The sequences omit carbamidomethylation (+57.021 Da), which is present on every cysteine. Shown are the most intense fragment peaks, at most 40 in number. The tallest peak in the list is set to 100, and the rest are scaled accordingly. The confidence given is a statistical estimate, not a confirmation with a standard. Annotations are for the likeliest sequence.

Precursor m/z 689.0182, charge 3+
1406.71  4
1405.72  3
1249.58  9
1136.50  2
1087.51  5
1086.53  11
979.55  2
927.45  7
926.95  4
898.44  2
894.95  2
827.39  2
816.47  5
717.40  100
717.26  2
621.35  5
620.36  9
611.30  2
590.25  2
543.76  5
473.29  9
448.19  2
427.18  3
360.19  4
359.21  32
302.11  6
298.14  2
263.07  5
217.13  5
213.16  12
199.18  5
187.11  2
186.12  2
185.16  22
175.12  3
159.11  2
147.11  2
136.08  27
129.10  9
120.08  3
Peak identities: 120.08 -> Imm-F | 136.08 -> Imm-Y | 175.12 -> y1 | 185.16 -> a2 | 186.12 -> GK internal | 213.16 -> b2 | 263.07 -> M(+15.99)N(+0.98) internal | 298.14 -> PAE internal | 359.21 -> y6^2+ | 360.19 -> b3 | 427.18 -> PAEE internal | 448.19 -> M(+15.99)N(+0.98)GK internal | 473.29 -> y4 | 543.76 -> b10^2+ | 590.25 -> PAEEY internal | 620.36 -> y5 | 717.40 -> y6 | 816.47 -> y7 | 894.95 -> y16-CH4SO^2+ | 926.95 -> y16^2+ | 927.45 -> y16^2+ M+1 | 979.55 -> y8 | 1086.53 -> b10 | 1249.58 -> b11 | 1405.72 -> y12
Best hit: IVM(+15.99)N(+0.98)GKPAEEYVPFANLR (85%)
Modifications: oxidation on M3 and deamidation on N4; Molecular formula: C93H145N23O28S; Calculated mass: 2064.0350 Da; Precursor mass error: -1.1 ppm; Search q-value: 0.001; Protein match: Small ribosomal subunit protein uS9 (rpsI, A0A3Q8CX02); Location: 28-45; Stretches of unproven order: I1-V2, N4-K6, P7-E10, A15-L17

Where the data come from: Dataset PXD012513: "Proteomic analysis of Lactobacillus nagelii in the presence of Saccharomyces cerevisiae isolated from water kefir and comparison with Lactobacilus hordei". Conditions of this sample: organism: Liquorilactobacillus hordei; strain: TMW 1.1822; material: whole culture cells; treatment: none (single culture); time: 10 hour; medium: water kefir medium. Digestion protease: trypsin. Run on Q Exactive HF, fragmented with HCD.